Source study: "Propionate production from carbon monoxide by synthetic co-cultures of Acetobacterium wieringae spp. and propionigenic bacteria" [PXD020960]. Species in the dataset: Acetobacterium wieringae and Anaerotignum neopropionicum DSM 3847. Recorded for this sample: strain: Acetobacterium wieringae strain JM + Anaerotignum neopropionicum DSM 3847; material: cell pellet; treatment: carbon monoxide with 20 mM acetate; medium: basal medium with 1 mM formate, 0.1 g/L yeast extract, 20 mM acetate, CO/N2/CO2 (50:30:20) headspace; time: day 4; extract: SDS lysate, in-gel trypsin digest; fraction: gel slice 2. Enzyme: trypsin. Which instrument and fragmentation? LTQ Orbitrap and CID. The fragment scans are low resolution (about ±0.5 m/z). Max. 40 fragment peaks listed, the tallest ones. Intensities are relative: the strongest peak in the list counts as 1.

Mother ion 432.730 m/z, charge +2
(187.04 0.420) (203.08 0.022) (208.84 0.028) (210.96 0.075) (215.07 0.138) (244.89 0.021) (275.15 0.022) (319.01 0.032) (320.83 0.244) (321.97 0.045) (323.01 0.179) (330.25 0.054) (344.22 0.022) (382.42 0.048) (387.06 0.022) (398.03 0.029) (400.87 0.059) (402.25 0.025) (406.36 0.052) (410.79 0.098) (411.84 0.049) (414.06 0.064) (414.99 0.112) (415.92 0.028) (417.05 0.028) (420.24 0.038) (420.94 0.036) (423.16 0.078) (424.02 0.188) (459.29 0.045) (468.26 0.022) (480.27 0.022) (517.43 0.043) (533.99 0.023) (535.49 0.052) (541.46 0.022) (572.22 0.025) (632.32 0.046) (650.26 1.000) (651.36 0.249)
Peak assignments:
ion	m/z
y2	275.15
y3	406.36
y4	535.49
y5	650.26
b2	215.07
b3	330.25
b4	459.29
y4-H2O	517.43
y5-H2O	632.32
b5-H2O	572.22
a2	187.04
precursor-H2O++	424.02
y5 iso1	651.36
Candidate: TIDEMKK
P(correct): 99%
Monoisotopic mass: 863.4423 Da
Explained intensity: 61%
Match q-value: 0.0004
Neutral mass: 863.445 Da
Stretches of unproven order: T1-I2